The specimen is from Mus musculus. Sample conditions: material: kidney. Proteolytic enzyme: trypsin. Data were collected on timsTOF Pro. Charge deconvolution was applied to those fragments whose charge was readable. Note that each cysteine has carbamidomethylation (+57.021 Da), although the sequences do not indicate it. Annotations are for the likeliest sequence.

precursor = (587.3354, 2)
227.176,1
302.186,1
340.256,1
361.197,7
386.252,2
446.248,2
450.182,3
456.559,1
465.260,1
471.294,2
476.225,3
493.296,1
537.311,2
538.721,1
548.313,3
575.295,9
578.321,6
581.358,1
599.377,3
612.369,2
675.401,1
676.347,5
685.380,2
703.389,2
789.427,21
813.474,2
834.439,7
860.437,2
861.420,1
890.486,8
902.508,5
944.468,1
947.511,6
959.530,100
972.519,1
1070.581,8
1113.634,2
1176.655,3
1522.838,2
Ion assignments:
- y2 +WR, 361.197
- y3 +D, 476.225
- y4 +V, 575.295
- y5 +K(+86.04), 789.427
- y6 +L, 902.508
- y7 +G, 959.530
- b5, 599.377
- b7 +VD, 813.474
- b5-18, 581.358
First choice: TIGLK(+86.04)VDWR
Confidence: fairly high
Modifications: hydroxyisobutyrylation on K5 | Mass error: +0.8 ppm | Matched intensity: 65% | Bond coverage: 6 of 8 | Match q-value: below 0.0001 | Organism: Mus musculus | Observed mass: 1172.656 Da | Order taken from the database: T1-I2, W8-R9